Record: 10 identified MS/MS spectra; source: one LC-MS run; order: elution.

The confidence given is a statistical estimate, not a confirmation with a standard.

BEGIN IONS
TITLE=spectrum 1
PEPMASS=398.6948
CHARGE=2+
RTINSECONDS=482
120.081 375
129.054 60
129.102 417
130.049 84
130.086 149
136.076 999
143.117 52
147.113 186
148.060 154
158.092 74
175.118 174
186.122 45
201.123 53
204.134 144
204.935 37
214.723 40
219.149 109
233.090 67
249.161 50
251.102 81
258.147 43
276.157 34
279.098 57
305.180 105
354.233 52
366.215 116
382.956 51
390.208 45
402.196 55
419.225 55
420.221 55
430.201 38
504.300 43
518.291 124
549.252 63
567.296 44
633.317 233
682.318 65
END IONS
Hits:
- YDVNTGK, probability 99%
Ions assigned: 147.11 (y1); 204.13 (y2); 305.18 (y3); 419.23 (y4); 518.29 (y5); 633.32 (y6); 279.10 (b2); 129.10 (y1-18); 130.09 (y1-17); 186.12 (y2-18); 402.20 (y4-17); 251.10 (a2); 136.08 (Y immonium)

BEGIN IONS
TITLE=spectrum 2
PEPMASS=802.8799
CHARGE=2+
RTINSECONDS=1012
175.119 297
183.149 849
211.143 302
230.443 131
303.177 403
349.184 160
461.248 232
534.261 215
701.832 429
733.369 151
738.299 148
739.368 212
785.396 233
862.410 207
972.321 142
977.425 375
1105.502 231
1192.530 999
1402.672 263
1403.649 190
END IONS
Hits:
- TTPISQDEAQGQSSR, probability 99%
Ions assigned: 175.12 (y1); 349.18 (y3); 534.26 (y5); 733.37 (y7); 862.41 (y8); 977.43 (y9); 1105.50 (y10); 1192.53 (y11); 1402.67 (y13); 701.83 (y13^2); 183.15 (internal-PI-28); 211.14 (internal-PI)

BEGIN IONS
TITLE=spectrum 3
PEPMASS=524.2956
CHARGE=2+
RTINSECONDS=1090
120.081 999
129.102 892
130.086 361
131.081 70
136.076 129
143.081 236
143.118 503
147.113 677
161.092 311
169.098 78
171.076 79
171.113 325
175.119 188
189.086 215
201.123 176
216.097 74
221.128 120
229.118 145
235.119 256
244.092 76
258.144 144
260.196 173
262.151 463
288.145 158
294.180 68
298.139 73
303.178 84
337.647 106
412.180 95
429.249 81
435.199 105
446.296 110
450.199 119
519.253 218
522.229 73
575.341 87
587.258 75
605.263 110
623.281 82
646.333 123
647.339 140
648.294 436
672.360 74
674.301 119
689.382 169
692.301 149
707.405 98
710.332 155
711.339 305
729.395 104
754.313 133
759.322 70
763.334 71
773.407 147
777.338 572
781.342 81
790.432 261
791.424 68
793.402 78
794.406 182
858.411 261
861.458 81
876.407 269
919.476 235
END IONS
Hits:
- KPDYLGVQK, probability 90%
Ions assigned: 147.11 (y1); 707.41 (y6); 919.48 (y8); 773.41 (b7); 129.10 (y1-18); 130.09 (y1-17); 258.14 (y2-17); 136.08 (Y immonium)
Looks chimeric with: HPAESTSATNESVLK, 3+, precursor 524.26. Ions: 235.12 (b2); 260.20 (y2); 435.20 (b4); 446.30 (y4); 522.23 (b5); 575.34 (y5); 623.28 (b6); 689.38 (y6); 790.43 (y7)

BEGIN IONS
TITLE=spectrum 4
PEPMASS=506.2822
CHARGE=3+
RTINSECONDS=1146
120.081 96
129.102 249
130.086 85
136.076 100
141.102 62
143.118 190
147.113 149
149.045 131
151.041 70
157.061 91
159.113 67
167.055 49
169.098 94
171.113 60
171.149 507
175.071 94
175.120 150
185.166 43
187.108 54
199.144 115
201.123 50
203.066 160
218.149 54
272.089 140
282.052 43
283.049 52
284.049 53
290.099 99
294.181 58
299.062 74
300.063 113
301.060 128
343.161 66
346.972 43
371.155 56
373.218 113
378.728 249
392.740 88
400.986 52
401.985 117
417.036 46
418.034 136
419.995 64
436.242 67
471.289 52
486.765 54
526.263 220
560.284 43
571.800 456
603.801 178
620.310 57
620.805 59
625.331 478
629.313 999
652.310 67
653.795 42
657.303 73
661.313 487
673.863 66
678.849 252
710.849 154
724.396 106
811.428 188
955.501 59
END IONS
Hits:
- AVTTSTPVRGETVAK, probability 90%
Ions assigned: 147.11 (y1); 218.15 (y2); 159.11 (y3^2); 673.86 (y13^2); 171.11 (b2); 129.10 (y1-18); 130.09 (y1-17); 201.12 (y2-17); 143.12 (a2)
Looks chimeric with: SDSVVSTYR, 2+, precursor 507.25. Ions: 175.12 (y1); 203.07 (b2); 290.10 (b3); 526.26 (y4); 625.33 (y5); 724.40 (y6); 811.43 (y7)

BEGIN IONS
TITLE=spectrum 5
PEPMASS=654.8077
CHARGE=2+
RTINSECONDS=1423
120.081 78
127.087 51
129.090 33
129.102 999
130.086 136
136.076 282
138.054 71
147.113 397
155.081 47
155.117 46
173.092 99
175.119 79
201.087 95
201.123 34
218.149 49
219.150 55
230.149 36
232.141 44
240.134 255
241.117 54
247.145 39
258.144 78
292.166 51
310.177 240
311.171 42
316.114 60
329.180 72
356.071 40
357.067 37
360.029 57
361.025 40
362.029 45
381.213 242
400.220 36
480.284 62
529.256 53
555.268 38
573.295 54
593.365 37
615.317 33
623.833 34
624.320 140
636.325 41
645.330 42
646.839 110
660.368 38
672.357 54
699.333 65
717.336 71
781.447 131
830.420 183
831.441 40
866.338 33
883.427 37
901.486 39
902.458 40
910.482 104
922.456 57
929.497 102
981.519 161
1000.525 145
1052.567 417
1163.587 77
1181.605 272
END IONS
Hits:
- AEDADFTGGQVAK, probability 99%
Ions assigned: 147.11 (y1); 218.15 (y2); 660.37 (y7); 922.46 (y9); 201.09 (b2); 316.11 (b3); 129.10 (y1-18); 130.09 (y1-17); 201.12 (y2-17); 173.09 (a2); 120.08 (F immonium)
Looks chimeric with: KEAAESTLVAYK, 2+, precursor 655.35. Ions: 258.14 (b2); 310.18 (y2); 329.18 (b3); 381.21 (y3); 400.22 (b4); 480.28 (y4); 593.37 (y5); 717.34 (b7); 781.45 (y7); 830.42 (b8); 910.48 (y8); 929.50 (b9); 981.52 (y9); 1000.53 (b10); 1052.57 (y10); 1163.59 (b11); 1181.61 (y11)

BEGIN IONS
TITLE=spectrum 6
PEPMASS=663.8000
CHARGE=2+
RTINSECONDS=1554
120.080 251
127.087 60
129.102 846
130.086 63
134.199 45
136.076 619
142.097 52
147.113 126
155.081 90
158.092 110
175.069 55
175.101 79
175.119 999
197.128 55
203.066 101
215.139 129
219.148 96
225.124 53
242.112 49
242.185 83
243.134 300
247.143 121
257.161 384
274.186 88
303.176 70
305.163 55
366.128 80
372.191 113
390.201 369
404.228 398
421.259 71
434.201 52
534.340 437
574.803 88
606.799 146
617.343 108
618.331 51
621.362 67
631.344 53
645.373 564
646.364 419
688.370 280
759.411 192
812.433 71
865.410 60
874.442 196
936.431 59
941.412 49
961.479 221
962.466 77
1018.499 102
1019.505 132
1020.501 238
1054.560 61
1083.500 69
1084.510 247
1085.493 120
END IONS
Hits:
- SDYSDAANSIGAR, probability 99%
Ions assigned: 175.12 (y1); 303.18 (y3); 617.34 (y6); 688.37 (y7); 759.41 (y8); 874.44 (y9); 961.48 (y10); 203.07 (b2); 366.13 (b3); 158.09 (y1-17); 175.07 (a2); 372.19 (internal-NSIG); 136.08 (Y immonium)

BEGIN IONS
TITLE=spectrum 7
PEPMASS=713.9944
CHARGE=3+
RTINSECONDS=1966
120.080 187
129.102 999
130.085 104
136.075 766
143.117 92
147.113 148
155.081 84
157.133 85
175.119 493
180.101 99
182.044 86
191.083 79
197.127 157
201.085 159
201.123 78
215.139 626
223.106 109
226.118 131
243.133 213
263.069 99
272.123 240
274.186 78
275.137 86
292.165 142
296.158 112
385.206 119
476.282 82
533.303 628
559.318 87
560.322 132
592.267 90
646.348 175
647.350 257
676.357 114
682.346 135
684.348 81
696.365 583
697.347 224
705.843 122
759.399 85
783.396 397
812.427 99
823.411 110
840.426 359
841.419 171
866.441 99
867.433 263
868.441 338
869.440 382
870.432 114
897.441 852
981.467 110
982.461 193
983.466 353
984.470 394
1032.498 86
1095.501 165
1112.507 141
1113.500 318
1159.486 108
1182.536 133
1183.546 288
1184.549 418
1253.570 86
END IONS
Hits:
- YKDGVLM(+15.99)ASDM(+15.99)GGSYGSTLR, probability 99%
Ions assigned: 175.12 (y1); 476.28 (y4); 533.30 (y5); 696.37 (y6); 783.40 (y7); 840.43 (y8); 897.44 (y9); 292.17 (b2); 676.36 (b6); 981.47 (b9); 1095.50 (y11-64); 1182.54 (y12-64); 1253.57 (y13-64); 275.14 (b2-17); 759.40 (b7-64); 1032.50 (b10-64); 272.12 (internal-DGV); 385.21 (internal-DGVL); 136.08 (Y immonium)

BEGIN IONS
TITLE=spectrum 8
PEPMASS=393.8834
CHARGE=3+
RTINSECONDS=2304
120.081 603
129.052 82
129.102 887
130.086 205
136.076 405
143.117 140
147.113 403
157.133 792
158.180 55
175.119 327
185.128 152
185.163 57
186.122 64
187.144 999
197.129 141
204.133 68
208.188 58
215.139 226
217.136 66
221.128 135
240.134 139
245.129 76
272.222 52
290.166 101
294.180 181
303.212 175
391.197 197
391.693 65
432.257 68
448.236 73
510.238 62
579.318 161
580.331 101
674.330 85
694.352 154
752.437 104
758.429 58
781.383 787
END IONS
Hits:
- ALTLSDFEKR, probability 99%
Ions assigned: 175.12 (y1); 303.21 (y2); 432.26 (y3); 290.17 (y4^2); 694.35 (y5); 781.38 (y6); 391.20 (y6^2); 185.13 (b2); 157.13 (a2); 187.14 (internal-LT-28); 197.13 (internal-LT-18); 215.14 (internal-LT); 120.08 (F immonium)

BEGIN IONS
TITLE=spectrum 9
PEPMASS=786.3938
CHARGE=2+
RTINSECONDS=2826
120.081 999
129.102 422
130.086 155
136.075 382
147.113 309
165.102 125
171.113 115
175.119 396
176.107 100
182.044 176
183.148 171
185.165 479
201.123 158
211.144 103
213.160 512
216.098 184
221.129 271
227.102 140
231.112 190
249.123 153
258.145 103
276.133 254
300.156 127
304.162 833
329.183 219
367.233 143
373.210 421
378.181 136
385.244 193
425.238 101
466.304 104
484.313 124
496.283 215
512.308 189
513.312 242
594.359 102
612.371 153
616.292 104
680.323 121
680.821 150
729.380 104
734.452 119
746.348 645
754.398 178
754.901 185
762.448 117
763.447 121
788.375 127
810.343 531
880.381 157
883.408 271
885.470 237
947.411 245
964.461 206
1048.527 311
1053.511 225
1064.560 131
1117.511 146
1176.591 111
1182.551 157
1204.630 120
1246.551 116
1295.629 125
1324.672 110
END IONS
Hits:
- FTFQYVGLNEPEK, probability 99%
Ions assigned: 147.11 (y1); 373.21 (y3); 616.29 (y5); 729.38 (y6); 885.47 (y8); 1048.53 (y9); 1176.59 (y10); 249.12 (b2); 129.10 (y1-18); 130.09 (y1-17); 258.15 (y2-18); 231.11 (b2-18); 378.18 (b3-18); 1053.51 (b9-17); 1182.55 (b10-17); 221.13 (a2); 120.08 (F immonium); 136.08 (Y immonium)

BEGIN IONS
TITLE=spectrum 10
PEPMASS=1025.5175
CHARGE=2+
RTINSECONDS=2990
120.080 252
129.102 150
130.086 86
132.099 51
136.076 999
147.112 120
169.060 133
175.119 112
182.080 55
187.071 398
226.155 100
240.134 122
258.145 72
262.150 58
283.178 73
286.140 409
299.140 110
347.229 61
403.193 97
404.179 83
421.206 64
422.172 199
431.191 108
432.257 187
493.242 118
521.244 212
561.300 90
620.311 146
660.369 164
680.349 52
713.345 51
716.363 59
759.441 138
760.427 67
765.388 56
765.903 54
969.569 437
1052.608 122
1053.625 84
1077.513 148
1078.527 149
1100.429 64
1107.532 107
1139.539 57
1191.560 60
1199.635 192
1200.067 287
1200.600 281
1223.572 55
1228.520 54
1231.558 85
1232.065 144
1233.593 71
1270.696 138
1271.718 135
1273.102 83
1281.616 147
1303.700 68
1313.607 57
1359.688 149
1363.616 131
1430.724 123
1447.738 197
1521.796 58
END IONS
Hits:
- (-17.03)-QYFVVAGPKPEGFGQDSLK, probability 90%
Ions assigned: 147.11 (y1); 347.23 (y3); 1077.51 (y10); 1359.69 (y13); 680.35 (y13^2); 1430.72 (y14); 765.39 (y15^2); 422.17 (b3); 521.24 (b4); 620.31 (b5); 129.10 (y1-18); 130.09 (y1-17); 493.24 (a4); 283.18 (internal-GPK); 431.19 (internal-PEGF); 120.08 (F immonium); 136.08 (Y immonium)

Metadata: Sample from Arabidopsis thaliana. The digesting enzyme was trypsin. Fragmentation was carried out by HCD, with Orbitrap Exploris 480 as the instrument.